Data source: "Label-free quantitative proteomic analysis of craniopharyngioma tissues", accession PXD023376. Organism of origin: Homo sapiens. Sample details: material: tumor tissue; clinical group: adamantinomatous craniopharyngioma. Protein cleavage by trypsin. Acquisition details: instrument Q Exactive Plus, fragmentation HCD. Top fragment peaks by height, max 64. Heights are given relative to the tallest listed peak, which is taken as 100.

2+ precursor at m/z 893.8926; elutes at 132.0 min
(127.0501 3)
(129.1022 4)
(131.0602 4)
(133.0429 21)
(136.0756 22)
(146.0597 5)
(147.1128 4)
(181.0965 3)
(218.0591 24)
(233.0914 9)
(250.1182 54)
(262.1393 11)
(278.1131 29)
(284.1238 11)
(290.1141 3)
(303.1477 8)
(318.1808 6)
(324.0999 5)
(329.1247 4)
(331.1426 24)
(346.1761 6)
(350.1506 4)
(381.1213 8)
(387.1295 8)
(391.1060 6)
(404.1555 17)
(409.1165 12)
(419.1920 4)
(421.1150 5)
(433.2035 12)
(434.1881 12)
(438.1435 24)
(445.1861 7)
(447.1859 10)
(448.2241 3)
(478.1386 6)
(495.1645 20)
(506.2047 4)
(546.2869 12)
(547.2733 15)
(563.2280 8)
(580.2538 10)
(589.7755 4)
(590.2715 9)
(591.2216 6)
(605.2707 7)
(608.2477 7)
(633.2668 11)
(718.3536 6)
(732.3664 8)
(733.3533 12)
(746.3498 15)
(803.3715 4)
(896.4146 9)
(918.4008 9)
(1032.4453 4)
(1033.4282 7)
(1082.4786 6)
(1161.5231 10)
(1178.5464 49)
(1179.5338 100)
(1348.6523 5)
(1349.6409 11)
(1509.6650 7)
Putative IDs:
#1 NYC[Carbamidomethyl]GLPGEYWLGN[Deamidated]DK - 95%
Elemental formula: C80H111N19O26S
Mass error: +2.1 ppm
Intensity explained: 68%
Observed mass: 1785.771 Da
Peak labels:
mz,ion
129.10,y1-H2O
133.04,imm C(cam)
136.08,imm Y
147.11,y1
218.06,int C[Carbamidomethyl]G
250.12,a2
262.14,y2
278.11,b2
284.12,int PGE
324.10,int YC[Carbamidomethyl]
331.14,int C[Carbamidomethyl]GL
350.15,int YW
381.12,int YC[Carbamidomethyl]G
421.12,b3-NH3
434.19,y4
438.14,b3
447.19,int PGEY
478.14,b4-NH3
495.16,b4
547.27,y5
580.25,a5
590.27,y10++
591.22,b5-NH3
608.25,b5
633.27,int PGEYW
733.35,y6
746.35,int PGEYWL
896.41,y7
1082.48,y9
1161.52,y10-H2O
1179.53,y10
1349.64,y12
1509.67,y13